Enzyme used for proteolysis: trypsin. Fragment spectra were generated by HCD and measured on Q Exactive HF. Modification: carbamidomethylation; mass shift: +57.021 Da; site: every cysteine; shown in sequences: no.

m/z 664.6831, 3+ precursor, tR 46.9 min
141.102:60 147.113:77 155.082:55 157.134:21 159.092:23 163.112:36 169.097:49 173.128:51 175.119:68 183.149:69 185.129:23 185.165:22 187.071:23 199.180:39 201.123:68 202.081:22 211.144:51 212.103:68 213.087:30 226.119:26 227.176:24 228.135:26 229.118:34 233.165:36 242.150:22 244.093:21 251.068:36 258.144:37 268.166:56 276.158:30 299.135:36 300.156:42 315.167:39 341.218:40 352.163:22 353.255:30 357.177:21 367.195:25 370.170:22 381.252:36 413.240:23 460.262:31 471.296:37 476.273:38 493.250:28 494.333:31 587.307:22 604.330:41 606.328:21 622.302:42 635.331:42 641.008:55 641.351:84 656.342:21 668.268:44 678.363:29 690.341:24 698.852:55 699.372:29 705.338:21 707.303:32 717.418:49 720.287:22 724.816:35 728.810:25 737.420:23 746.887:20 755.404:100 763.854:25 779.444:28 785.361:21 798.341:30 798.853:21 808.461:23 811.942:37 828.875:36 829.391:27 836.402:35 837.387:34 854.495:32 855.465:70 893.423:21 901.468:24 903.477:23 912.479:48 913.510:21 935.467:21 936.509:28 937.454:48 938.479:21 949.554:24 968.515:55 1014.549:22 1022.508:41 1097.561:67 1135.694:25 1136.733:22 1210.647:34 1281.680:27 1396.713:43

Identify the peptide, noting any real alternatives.
#1 APNSLLDALENHLQSLEK [high]

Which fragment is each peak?
147.113 -> y1+, 276.158 -> y2+, 476.273 -> y4+, 604.330 -> y5+, 717.418 -> y6+, 968.515 -> y8+, 1097.561 -> y9+, 1210.647 -> y10+, 1281.680 -> y11+, 641.351 -> y11++, 1396.713 -> y12+, 698.852 -> y12++, 755.404 -> y13++, 811.942 -> y14++, 855.465 -> y15++, 912.479 -> y16++, 641.008 -> y17+++, 169.097 -> b2+, 370.170 -> b4+, 258.144 -> y2-H2O+, 587.307 -> y5-NH3+, 690.341 -> y12-NH3++, 746.887 -> y13-NH3++, 903.477 -> y16-H2O++, 352.163 -> b4-H2O+, 141.102 -> a2+, 299.135 -> int PNS, 300.156 -> int LDA, 315.167 -> int NSL, 357.177 -> int LEN, 413.240 -> int LLDA, 493.250 -> int NHLQ